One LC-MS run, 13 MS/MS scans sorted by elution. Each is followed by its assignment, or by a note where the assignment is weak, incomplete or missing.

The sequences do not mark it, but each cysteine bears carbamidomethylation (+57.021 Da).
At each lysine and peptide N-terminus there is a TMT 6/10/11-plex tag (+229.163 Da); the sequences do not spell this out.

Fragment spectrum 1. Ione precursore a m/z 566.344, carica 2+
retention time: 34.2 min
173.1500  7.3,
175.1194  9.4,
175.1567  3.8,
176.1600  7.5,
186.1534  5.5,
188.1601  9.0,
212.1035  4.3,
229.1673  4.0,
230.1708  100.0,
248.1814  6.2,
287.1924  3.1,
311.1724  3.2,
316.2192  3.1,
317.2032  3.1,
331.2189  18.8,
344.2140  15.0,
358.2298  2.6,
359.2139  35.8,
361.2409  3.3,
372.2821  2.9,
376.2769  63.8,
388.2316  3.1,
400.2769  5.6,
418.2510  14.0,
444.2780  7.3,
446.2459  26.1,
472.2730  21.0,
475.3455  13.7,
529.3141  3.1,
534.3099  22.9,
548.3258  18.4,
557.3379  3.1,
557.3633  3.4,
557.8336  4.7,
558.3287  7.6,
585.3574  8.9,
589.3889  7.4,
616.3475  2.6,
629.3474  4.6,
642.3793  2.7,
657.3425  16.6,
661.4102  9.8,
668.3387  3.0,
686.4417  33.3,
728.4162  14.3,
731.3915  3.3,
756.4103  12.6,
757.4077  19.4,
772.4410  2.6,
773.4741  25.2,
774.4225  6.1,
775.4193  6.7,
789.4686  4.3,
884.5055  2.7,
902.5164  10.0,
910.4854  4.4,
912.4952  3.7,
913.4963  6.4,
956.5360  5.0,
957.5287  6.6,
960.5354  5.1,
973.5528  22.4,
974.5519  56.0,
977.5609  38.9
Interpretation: SGPGEVK
Confidence: 45%
Close rivals: something unlisted (55%)
Fragment annotation:
173.1500  7.3 <n/a>,
175.1194  9.4 <n/a>,
175.1567  3.8 <n/a>,
176.1600  7.5 <n/a>,
186.1534  5.5 <n/a>,
188.1601  9.0 <n/a>,
212.1035  4.3 <n/a>,
229.1673  4.0 <n/a>,
230.1708  100.0 <whole tag>,
248.1814  6.2 <n/a>,
287.1924  3.1 <n/a>,
311.1724  3.2 <n/a>,
316.2192  3.1 <n/a>,
317.2032  3.1 <b1>,
331.2189  18.8 <n/a>,
344.2140  15.0 <n/a>,
358.2298  2.6 <n/a>,
359.2139  35.8 <n/a>,
361.2409  3.3 <n/a>,
372.2821  2.9 <n/a>,
376.2769  63.8 <y1>,
388.2316  3.1 <n/a>,
400.2769  5.6 <n/a>,
418.2510  14.0 <n/a>,
444.2780  7.3 <n/a>,
446.2459  26.1 <n/a>,
472.2730  21.0 <n/a>,
475.3455  13.7 <y2>,
529.3141  3.1 <n/a>,
534.3099  22.9 <n/a>,
548.3258  18.4 <n/a>,
557.3379  3.1 <p-H2O++>,
557.3633  3.4 <n/a>,
557.8336  4.7 <p-NH3++>,
558.3287  7.6 <n/a>,
585.3574  8.9 <n/a>,
589.3889  7.4 <n/a>,
616.3475  2.6 <n/a>,
629.3474  4.6 <a5>,
642.3793  2.7 <n/a>,
657.3425  16.6 <b5>,
661.4102  9.8 <y4>,
668.3387  3.0 <n/a>,
686.4417  33.3 <n/a>,
728.4162  14.3 <a6>,
731.3915  3.3 <n/a>,
756.4103  12.6 <b6>,
757.4077  19.4 <n/a>,
772.4410  2.6 <n/a>,
773.4741  25.2 <n/a>,
774.4225  6.1 <n/a>,
775.4193  6.7 <n/a>,
789.4686  4.3 <n/a>,
884.5055  2.7 <n/a>,
902.5164  10.0 <n/a>,
910.4854  4.4 <n/a>,
912.4952  3.7 <n/a>,
913.4963  6.4 <n/a>,
956.5360  5.0 <n/a>,
957.5287  6.6 <n/a>,
960.5354  5.1 <n/a>,
973.5528  22.4 <n/a>,
974.5519  56.0 <n/a>,
977.5609  38.9 <n/a>

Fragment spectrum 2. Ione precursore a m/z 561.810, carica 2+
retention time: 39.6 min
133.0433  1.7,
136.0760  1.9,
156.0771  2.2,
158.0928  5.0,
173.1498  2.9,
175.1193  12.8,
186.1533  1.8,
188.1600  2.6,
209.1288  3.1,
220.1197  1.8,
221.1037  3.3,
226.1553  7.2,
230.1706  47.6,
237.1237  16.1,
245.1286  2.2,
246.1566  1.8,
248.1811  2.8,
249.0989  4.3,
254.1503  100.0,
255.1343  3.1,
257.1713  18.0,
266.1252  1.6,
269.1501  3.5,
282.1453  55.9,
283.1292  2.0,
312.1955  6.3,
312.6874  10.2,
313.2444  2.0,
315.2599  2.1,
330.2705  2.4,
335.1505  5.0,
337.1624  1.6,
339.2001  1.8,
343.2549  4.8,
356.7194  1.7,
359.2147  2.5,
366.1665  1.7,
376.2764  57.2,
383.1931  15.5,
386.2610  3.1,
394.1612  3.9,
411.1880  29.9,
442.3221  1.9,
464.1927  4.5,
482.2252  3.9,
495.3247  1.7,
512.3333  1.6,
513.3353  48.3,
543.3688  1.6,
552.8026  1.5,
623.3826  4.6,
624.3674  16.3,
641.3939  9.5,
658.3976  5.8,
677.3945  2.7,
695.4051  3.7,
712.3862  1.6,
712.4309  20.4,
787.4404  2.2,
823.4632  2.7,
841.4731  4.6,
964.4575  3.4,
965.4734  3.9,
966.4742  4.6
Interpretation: unknown

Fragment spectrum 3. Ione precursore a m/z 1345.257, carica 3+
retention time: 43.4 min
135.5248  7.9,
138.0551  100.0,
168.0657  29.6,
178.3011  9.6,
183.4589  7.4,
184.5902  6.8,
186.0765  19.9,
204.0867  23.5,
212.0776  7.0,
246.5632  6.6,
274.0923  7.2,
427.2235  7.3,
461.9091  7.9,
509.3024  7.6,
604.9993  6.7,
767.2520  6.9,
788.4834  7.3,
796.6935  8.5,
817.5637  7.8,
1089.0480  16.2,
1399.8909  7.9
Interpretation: not identified

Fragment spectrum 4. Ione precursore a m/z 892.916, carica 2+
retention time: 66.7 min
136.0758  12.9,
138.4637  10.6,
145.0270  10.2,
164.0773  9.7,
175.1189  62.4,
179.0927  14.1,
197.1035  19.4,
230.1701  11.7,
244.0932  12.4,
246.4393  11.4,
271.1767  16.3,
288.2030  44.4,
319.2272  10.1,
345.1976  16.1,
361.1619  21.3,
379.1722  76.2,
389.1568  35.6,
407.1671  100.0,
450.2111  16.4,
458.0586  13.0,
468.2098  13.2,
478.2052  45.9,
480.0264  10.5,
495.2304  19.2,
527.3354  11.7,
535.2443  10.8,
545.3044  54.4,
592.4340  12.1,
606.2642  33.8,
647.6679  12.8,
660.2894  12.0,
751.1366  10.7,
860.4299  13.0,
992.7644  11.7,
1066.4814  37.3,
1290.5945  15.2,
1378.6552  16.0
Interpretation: unassigned

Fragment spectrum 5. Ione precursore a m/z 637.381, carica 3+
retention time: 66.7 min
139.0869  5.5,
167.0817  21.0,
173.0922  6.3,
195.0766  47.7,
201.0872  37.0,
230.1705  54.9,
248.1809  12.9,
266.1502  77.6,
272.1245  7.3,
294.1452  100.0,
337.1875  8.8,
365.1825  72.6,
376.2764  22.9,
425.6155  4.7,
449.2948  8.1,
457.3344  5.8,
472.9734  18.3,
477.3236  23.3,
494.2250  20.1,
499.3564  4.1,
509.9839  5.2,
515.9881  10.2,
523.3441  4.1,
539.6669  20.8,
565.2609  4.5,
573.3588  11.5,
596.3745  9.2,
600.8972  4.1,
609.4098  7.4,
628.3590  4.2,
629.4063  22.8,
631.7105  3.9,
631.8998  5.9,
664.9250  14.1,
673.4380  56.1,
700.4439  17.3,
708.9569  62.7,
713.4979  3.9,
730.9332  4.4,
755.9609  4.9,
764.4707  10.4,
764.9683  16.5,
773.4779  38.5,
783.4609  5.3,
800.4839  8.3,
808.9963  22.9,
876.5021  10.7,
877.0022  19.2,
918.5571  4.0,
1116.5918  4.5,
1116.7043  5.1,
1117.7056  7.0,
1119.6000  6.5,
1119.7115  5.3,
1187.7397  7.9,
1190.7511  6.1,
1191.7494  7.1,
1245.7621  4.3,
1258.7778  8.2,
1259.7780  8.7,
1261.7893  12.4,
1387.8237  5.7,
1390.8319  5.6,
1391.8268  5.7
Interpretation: no peptide assigned

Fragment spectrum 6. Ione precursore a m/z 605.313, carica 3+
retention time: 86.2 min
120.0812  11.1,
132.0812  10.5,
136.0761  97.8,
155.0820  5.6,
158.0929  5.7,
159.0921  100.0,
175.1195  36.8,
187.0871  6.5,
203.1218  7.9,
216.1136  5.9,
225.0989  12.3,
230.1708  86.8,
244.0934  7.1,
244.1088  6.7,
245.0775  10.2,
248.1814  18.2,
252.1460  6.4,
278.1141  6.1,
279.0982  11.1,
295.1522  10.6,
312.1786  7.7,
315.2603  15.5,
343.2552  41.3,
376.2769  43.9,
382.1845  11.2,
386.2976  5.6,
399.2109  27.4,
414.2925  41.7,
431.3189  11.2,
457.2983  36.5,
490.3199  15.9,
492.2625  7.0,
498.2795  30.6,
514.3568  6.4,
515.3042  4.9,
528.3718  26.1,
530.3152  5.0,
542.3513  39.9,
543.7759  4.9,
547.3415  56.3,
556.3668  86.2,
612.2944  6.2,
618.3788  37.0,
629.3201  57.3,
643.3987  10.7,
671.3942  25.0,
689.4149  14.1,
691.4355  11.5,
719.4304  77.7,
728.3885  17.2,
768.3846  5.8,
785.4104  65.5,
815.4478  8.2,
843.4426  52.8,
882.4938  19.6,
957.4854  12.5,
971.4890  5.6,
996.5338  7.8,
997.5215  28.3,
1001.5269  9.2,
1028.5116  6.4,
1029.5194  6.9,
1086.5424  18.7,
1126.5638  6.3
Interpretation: no reliable match
A peptide near this m/z would explain some peaks: INVYYNEAAGNK [z=3] - y1 376.2769, b2 457.2983, y2 490.3199, y3 547.3415, b3 556.3668, y4 618.3788, y5 689.4149, b4 719.4304, b5 882.4938, b6 996.5338

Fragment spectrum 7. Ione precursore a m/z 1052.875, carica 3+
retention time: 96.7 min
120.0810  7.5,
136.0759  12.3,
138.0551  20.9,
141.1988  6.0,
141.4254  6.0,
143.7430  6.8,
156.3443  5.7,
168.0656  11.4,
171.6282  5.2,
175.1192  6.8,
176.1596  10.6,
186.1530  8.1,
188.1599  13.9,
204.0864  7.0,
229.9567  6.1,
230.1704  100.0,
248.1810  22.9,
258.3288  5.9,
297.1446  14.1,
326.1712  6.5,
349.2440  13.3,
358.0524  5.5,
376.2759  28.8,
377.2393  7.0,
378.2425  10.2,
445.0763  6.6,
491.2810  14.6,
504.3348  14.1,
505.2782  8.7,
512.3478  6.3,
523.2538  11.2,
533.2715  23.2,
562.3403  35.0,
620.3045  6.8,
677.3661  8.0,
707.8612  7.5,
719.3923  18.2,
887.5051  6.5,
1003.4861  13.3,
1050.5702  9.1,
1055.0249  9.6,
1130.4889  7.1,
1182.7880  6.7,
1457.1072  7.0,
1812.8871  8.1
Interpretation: FNIDGNNERPTPPPNVDYPLDGEK
Confidence: 90%
Fragment annotation:
120.0810  7.5 <immonium F>,
136.0759  12.3 <immonium Y>,
138.0551  20.9 <n/a>,
141.1988  6.0 <n/a>,
141.4254  6.0 <n/a>,
143.7430  6.8 <n/a>,
156.3443  5.7 <n/a>,
168.0656  11.4 <n/a>,
171.6282  5.2 <n/a>,
175.1192  6.8 <n/a>,
176.1596  10.6 <n/a>,
186.1530  8.1 <n/a>,
188.1599  13.9 <n/a>,
204.0864  7.0 <n/a>,
229.9567  6.1 <n/a>,
230.1704  100.0 <whole tag>,
248.1810  22.9 <n/a>,
258.3288  5.9 <n/a>,
297.1446  14.1 <n/a>,
326.1712  6.5 <int. PLD>,
349.2440  13.3 <a1>,
358.0524  5.5 <n/a>,
376.2759  28.8 <y1>,
377.2393  7.0 <b1>,
378.2425  10.2 <n/a>,
445.0763  6.6 <n/a>,
491.2810  14.6 <b2>,
504.3348  14.1 <n/a>,
505.2782  8.7 <int. PPPNV>,
512.3478  6.3 <n/a>,
523.2538  11.2 <int. PPNVD>,
533.2715  23.2 <n/a>,
562.3403  35.0 <y3>,
620.3045  6.8 <int. PPPNVD>,
677.3661  8.0 <y4>,
707.8612  7.5 <n/a>,
719.3923  18.2 <b4>,
887.5051  6.5 <y6>,
1003.4861  13.3 <n/a>,
1050.5702  9.1 <y7>,
1055.0249  9.6 <n/a>,
1130.4889  7.1 <n/a>,
1182.7880  6.7 <n/a>,
1457.1072  7.0 <n/a>,
1812.8871  8.1 <n/a>

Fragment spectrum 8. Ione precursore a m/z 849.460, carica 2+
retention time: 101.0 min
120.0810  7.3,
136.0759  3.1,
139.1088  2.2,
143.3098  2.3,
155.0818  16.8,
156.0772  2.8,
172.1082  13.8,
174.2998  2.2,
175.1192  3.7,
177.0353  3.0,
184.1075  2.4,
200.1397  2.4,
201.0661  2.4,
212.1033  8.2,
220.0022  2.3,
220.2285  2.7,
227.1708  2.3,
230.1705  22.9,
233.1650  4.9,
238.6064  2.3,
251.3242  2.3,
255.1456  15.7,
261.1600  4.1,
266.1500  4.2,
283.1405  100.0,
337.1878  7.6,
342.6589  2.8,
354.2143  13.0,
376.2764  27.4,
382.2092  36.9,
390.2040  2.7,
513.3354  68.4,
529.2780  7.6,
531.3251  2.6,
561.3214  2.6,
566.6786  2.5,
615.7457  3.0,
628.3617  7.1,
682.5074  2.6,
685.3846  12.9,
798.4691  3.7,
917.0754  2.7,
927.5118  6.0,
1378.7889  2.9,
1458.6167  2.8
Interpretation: no reliable match

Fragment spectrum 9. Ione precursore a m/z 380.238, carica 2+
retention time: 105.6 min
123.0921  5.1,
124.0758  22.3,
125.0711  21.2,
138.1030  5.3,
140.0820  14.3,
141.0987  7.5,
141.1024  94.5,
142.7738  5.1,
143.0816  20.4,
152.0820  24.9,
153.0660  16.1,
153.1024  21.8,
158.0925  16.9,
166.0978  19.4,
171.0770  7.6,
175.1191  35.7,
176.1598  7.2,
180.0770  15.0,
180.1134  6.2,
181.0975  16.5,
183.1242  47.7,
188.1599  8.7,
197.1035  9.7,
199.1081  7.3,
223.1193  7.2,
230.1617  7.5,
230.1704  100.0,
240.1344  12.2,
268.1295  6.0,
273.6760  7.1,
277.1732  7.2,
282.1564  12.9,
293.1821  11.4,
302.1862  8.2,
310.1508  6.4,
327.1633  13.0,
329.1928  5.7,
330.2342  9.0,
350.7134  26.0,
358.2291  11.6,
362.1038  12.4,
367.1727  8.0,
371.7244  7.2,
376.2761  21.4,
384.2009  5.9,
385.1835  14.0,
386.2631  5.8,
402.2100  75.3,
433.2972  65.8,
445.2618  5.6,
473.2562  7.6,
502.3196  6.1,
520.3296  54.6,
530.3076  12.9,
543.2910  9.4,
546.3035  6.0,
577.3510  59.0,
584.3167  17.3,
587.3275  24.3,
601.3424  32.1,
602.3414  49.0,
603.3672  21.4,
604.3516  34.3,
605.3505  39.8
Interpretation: no confident match

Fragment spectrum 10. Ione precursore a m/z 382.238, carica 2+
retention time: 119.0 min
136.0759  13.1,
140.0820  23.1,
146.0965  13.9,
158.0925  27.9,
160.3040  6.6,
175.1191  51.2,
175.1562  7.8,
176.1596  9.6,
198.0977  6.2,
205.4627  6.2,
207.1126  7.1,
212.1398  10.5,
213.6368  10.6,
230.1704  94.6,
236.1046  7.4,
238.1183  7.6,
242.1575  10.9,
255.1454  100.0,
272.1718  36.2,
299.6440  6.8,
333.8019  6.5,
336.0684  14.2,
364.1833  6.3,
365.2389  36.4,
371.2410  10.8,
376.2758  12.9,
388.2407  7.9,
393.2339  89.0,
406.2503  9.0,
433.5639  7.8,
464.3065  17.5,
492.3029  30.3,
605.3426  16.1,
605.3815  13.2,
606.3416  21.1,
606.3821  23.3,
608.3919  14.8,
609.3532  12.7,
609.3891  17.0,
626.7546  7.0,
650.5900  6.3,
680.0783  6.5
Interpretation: unassigned

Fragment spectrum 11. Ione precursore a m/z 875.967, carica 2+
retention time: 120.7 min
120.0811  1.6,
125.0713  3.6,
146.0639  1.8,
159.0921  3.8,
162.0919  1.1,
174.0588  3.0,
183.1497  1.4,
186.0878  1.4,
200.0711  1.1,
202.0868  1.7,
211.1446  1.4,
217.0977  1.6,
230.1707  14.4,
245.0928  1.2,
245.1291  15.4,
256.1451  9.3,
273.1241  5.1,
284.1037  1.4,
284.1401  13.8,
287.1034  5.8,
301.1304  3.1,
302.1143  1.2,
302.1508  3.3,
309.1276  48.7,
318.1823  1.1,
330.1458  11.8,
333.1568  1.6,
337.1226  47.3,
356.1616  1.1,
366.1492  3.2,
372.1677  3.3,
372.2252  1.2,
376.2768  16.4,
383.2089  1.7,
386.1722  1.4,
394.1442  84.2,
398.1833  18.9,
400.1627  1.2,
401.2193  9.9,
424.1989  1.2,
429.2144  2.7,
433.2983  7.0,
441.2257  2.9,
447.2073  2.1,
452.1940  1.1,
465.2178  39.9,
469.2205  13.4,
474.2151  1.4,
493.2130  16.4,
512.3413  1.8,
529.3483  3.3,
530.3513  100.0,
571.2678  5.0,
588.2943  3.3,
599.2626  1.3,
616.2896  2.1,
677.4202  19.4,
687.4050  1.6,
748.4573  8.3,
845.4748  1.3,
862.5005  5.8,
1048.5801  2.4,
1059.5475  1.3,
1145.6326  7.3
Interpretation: none found

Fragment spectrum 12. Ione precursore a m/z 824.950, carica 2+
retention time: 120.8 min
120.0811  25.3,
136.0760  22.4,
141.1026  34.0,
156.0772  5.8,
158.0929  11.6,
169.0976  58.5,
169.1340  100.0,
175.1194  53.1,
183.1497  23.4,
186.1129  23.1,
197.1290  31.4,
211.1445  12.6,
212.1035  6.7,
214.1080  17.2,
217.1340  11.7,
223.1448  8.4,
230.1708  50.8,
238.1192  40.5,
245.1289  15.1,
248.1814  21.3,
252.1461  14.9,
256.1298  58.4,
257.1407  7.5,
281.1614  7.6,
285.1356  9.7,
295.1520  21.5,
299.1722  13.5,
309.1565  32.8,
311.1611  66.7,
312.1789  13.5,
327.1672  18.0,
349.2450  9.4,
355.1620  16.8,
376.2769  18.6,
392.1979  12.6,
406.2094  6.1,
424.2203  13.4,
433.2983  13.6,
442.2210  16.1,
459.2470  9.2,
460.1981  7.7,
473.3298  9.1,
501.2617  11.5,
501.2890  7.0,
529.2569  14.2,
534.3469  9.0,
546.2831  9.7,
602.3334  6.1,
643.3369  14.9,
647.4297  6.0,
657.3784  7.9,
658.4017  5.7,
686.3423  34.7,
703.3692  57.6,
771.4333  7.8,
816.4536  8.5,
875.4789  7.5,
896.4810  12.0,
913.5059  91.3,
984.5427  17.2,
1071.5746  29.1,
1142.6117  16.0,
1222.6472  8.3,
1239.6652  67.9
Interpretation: unknown

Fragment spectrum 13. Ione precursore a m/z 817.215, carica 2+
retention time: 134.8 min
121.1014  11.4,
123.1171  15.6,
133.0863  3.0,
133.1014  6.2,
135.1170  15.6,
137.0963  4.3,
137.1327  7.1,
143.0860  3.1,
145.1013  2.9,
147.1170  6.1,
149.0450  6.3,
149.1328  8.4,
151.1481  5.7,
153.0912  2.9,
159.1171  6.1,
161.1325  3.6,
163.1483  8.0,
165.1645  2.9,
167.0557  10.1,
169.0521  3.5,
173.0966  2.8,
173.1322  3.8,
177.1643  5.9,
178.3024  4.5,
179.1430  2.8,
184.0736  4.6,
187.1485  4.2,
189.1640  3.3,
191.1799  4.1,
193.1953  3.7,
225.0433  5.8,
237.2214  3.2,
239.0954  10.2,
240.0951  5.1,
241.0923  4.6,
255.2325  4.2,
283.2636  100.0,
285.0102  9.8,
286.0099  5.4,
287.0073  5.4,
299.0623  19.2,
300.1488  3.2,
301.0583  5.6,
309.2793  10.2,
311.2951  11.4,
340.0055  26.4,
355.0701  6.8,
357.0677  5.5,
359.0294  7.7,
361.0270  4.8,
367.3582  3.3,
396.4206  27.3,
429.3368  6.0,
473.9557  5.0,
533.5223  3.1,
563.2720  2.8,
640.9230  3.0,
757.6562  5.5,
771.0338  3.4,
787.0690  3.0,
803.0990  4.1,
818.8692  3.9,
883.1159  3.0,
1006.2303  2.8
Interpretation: no confident match

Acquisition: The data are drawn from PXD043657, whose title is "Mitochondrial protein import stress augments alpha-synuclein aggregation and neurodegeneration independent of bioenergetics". This one is from Mus musculus. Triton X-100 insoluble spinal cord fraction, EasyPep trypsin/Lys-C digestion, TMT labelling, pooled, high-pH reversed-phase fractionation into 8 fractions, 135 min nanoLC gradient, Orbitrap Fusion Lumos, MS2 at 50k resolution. Sample conditions: material: spinal cord, Triton X-100 insoluble fraction; extract: 0.5% Triton X-100 insoluble fraction. enzyme=trypsin. The experiment used Orbitrap Fusion Lumos as its mass spectrometer.